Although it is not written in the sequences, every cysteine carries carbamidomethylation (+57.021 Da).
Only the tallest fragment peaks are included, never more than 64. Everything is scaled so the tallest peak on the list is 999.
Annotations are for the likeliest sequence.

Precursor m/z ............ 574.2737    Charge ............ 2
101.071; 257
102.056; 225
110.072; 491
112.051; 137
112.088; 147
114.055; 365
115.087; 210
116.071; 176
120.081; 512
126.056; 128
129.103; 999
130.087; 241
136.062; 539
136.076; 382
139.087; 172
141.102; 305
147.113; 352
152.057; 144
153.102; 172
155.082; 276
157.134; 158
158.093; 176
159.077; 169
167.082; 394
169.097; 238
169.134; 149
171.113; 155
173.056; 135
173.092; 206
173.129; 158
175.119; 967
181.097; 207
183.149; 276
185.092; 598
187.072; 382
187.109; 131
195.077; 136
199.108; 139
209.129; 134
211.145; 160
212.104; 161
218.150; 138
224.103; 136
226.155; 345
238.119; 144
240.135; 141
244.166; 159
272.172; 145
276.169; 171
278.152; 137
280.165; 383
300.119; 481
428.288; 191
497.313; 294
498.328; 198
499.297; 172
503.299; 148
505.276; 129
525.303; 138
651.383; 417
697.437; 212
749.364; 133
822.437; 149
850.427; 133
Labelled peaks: 147.113 [y1] | 218.150 [y2] | 428.288 [y4] | 749.364 [y7] | 114.055 [b1] | 185.092 [b2] | 300.119 [b3] | 129.103 [y1-H2O] | 130.087 [y1-NH3] | 497.313 [y5-H3PO4] | 651.383 [y7-H3PO4] | 167.082 [b2-H2O]
Hits:
* [Acetyl]-AADVPGS[Phospho]PLAK (secure)
Mods: acetylation on the N-terminus and phosphorylation on S7
Elemental formula: C47H79N12O19P
Theoretical neutral mass: 1146.5322 Da
Bond coverage: 7 of 10
Protein match: Nuclear distribution protein nudE homolog 1 (ro-11, O13335)
Residues: 2-12
Observed mass: 1146.533 Da
Stretches of unproven order: P5-S7, P8-L9

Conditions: The material is from Neurospora crassa. Protease for the digest: trypsin. Instrument of acquisition: Q Exactive.